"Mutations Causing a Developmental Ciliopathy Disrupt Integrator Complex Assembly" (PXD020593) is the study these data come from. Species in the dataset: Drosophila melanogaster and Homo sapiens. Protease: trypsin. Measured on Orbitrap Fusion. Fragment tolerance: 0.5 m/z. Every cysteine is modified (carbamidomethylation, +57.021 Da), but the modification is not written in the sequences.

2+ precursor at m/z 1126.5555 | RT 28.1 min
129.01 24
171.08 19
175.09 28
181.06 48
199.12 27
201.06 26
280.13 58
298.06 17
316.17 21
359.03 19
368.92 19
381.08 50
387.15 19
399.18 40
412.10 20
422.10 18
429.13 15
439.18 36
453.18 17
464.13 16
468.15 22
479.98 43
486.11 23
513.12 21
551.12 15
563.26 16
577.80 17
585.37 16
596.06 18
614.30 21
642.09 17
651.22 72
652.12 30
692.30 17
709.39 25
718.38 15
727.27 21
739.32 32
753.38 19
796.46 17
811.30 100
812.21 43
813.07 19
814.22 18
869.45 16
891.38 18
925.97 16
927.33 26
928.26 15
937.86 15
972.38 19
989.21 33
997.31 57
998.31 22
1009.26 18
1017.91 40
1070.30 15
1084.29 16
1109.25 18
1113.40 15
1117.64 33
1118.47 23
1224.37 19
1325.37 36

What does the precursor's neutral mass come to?
Computed: 2251.096 Da. Method: (m/z − 1.00728) × 2.

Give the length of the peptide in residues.
19 amino acid residues.

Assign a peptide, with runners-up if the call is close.
LSPTVTNTITVQWCPDYTR, confident, 99%

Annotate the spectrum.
{"y6": 811.30, "y5": 651.22, "b3-H2O": 280.13, "y7": 997.31, "b4-H2O": 381.08, "y6+i": 812.21, "b4": 399.18, "y3": 439.18, "y10": 1325.37, "p-H2O(2+)": 1117.64, "y5+i": 652.12, "y1": 175.09, "b9 or y15(2+)": 927.33, "b2": 201.06, "y7+i": 998.31, "y9": 1224.37, "y3-NH3": 422.10, "b8-H2O": 796.46, "b3": 298.06}